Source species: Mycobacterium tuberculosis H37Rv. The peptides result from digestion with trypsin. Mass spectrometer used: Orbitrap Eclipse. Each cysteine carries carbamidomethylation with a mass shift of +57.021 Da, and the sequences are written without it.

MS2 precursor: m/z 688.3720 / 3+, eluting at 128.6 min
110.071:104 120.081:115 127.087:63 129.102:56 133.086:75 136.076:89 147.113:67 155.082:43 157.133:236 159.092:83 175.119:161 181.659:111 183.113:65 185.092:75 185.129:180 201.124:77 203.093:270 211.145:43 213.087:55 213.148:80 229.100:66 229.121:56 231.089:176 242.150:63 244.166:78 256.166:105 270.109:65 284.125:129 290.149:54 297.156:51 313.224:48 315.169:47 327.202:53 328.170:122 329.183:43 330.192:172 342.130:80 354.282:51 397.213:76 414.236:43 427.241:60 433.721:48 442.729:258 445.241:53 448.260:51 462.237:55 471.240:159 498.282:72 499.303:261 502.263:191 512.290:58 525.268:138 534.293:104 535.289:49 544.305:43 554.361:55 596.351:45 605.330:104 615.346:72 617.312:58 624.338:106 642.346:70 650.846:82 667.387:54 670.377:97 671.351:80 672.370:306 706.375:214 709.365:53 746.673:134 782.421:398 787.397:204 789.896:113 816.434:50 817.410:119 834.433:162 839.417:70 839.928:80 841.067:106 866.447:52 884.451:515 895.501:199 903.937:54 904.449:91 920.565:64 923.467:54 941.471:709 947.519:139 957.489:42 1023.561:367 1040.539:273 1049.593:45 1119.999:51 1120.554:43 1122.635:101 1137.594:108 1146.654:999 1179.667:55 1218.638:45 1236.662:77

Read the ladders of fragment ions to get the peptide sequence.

The 3+ precursor ion, m/z 688.3720, has neutral mass 2062.094 Da.

y series read C-terminus first; origin at water plus a proton (19.018):
y1 147.113: +128.095 = K
y2 244.166: +97.053 = P
y4 445.241: +201.075 = a gap that may be N + S (this step gives no order)
y5 502.263: +57.022 = G
y6 615.346: +113.083 = L/I
y7 672.370: +57.024 = G
y8 787.397: +115.027 = D
y9 884.451: +97.054 = P
y10 941.471: +57.020 = G
y11 1040.539: +99.068 = V
Remainder from the last y ion to MH+: 1022.56 = an unread stretch

Starting from a proton (1.007), the b series reads from the N-terminus:
b ion 313.224: +312.217 = possibly R + R
b ion 499.303: +186.079 = W
b ion 596.351: +97.048 = P
b ion 667.387: +71.036 = A
b ion 782.421: +115.034 = D
b ion 895.501: +113.080 = L/I
b ion 1023.561: +128.060 = Q
b ion 1122.635: +99.074 = V
b ion 1179.667: +57.032 = G

That gives (312.217 Da)WPADLQVGPDGLG(201.075 Da)PK; these steps do not settle the rest. Leu and Ile weigh the same, so both are written L.

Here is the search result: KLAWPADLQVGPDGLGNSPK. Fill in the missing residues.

Gap 312.217 -> KLA (312.216)
Gap 201.075 -> NS (201.075)
Peptide mass: 2062.085 Da (calculated).

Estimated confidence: 0.99
Fragment ions: 147.113 [y1], 244.166 [y2], 445.241 [y4], 502.263 [y5], 615.346 [y6], 672.370 [y7], 787.397 [y8], 884.451 [y9], 442.729 [y9²⁺], 941.471 [y10], 471.240 [y10²⁺], 1040.539 [y11], 313.224 [b3], 499.303 [b4], 596.351 [b5], 667.387 [b6], 782.421 [b7], 895.501 [b8], 448.260 [b8²⁺], 1023.561 [b9], 512.290 [b9²⁺], 1122.635 [b10], 1179.667 [b11], 129.102 [y1-H2O], 866.447 [y9-H2O], 433.721 [y9-H2O²⁺], 923.467 [y10-H2O], 462.237 [y10-H2O²⁺], 127.087 [int GP-CO], 155.082 [int GP], 157.133 [int LA-CO], 185.092 [int SP], 185.129 [int LA], 201.124 [int DL-CO], 213.087 [int PD], 229.121 [int DL], 242.150 [int LQ], 270.109 [int GPD], 284.125 [int PAD], 525.268 [int PADLQ], 624.338 [int PADLQV], 159.092 [immonium W]